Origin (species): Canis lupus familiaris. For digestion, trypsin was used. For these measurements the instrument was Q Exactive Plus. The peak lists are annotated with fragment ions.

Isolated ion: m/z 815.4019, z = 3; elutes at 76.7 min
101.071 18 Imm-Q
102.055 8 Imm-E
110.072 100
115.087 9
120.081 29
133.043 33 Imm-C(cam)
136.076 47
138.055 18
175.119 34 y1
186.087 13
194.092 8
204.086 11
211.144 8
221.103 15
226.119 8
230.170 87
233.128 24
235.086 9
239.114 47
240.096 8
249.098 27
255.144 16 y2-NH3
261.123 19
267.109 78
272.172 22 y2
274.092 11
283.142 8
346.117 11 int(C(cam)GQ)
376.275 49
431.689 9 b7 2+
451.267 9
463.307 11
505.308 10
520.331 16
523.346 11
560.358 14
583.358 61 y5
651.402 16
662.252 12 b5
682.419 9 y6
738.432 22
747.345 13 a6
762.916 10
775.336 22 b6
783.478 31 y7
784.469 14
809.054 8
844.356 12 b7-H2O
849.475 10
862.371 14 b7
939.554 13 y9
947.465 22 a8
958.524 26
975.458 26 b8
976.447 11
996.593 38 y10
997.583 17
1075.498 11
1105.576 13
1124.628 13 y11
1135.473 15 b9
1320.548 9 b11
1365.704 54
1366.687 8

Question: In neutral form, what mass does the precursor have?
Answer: Multiplying (m/z − 1.00728) by 3 gives a neutral mass of 2443.184 Da.

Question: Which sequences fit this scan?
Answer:
* REEC(cam)SISLC(cam)GQQGGVTVPLTPR, probability 0.99

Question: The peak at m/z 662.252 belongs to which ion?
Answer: Identity of m/z 662.252: b5 - the first 5 residues (REECS), charge 1+.

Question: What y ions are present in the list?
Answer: y1, y2, y5, y6, y7, y9, y10 and y11.